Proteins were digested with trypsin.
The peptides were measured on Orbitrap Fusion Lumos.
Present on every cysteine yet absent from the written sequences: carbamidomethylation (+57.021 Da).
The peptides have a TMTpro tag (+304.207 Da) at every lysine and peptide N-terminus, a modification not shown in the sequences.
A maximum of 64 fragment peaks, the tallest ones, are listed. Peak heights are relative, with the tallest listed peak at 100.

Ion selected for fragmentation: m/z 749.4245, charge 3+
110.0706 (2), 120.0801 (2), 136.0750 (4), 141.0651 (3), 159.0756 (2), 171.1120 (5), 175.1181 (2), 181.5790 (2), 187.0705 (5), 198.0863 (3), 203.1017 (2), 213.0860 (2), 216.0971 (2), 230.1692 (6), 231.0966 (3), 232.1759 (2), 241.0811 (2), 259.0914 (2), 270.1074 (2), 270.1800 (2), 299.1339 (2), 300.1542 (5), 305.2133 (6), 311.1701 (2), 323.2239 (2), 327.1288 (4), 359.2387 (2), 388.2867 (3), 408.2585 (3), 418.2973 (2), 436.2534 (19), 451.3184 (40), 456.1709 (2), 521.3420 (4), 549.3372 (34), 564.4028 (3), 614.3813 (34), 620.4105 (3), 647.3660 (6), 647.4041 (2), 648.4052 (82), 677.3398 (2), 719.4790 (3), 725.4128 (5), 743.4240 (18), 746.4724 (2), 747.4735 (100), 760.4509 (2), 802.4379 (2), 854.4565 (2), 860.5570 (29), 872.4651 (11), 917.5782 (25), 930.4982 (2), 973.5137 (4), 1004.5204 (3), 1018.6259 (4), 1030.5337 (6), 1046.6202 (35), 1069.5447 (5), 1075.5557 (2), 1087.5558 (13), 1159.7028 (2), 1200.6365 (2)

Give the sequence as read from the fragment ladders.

Since the precursor at m/z 749.4245 has charge 3+, its neutral mass is 2245.252 Da.

y ions read from the C-terminal end; the starting point is water plus a proton (19.018):
y1 451.3184: +432.3006 = K(+304.21)
y2 614.3813: +163.0629 = Y
y3 743.4240: +129.0427 = E
y4 872.4651: +129.0411 = E
y5 973.5137: +101.0486 = T
y6 1030.5337: +57.0200 = G
y7 1087.5558: +57.0221 = G
y8 1200.6365: +113.0807 = L/I
Final y -> MH+: 1045.62 = a stretch of undetermined residues

The b ladder begins at 1.007 (a proton) and is read from the N-terminus:
b1 436.2534: +435.2461 = M with the terminal +304.21
b2 549.3372: +113.0838 = L/I
b3 648.4052: +99.0680 = V
b4 747.4735: +99.0683 = V
b5 860.5570: +113.0835 = L/I
b6 917.5782: +57.0212 = G
b7 1046.6202: +129.0420 = E
b8 1159.7028: +113.0826 = L/I

The matched peptide is MIVVLGEIGGTEEYK, calculated mass 2245.253 Da. The masses do not tell L from I, so that choice is not read from the ladders.

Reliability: high
Fragment ions: 136.0750: immonium Y, 141.0651: int(GT-H2O), 159.0756: int(GT), 171.1120: int(LG), 187.0705: int(GE), 198.0863: int(GGT-H2O), 203.1017: int(TE-CO), 213.0860: int(TE-H2O), 216.0971: int(GGT), 231.0966: int(TE), 241.0811: int(EE-H2O), 259.0914: int(EE), 270.1800: int(VLG), 300.1542: int(LGE), 305.2133: intact tag, 408.2585: a1+, 436.2534: b1+, 451.3184: y1+, 521.3420: a2+, 549.3372: b2+, 614.3813: y2+, 620.4105: a3+, 648.4052: b3+, 719.4790: a4+, 725.4128: y3-H2O+, 743.4240: y3+, 747.4735: b4+, 854.4565: y4-H2O+, 860.5570: b5+, 872.4651: y4+, 917.5782: b6+, 973.5137: y5+, 1018.6259: a7+, 1030.5337: y6+, 1046.6202: b7+, 1069.5447: y7-H2O+, 1087.5558: y7+, 1159.7028: b8+, 1200.6365: y8+